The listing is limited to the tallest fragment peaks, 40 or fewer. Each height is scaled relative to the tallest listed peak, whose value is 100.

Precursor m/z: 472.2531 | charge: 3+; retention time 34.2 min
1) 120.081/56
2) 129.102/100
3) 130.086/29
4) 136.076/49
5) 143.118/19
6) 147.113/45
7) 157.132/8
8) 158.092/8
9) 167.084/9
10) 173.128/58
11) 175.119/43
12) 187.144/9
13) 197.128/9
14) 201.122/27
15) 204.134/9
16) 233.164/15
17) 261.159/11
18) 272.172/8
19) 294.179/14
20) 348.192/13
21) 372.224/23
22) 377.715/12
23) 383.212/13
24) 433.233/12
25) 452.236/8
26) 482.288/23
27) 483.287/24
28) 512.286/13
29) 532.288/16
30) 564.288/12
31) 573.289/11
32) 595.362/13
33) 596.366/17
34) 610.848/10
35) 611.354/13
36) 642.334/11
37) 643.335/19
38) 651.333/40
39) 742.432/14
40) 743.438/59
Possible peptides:
1. IFRDEGGKAFFK, 0.99
Modifications: none
Intensity explained: 42%
Bond coverage: 7 of 11
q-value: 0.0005
From protein: ADP/ATP translocase 3 (SLC25A6, P12236)
Location: 261-272
Residues whose order the peaks leave open: R3-D4, G6-K8, A9-F10
Interpreted peaks: F immonium at 120.081, y1-H2O at 129.102, y1-NH3 at 130.086, y1 at 147.113, a2 at 233.164, b2 at 261.159, y2 at 294.179, y7(2+) at 377.715, y8-H2O(2+) at 433.233, b8(2+) at 452.236, y4 at 512.286, b4 at 532.288, y11-H2O(2+) at 642.334, y11(2+) at 651.333
Probable co-eluting peptide: SIFLVAHR/2 at m/z 471.78, with y1 at 175.119, b2 at 201.122, b3 at 348.192, y3 at 383.212, y5 at 595.362, y6 at 742.432

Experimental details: Source organism: Homo sapiens. The protease used was trypsin. Measured on Orbitrap Fusion Lumos (HCD).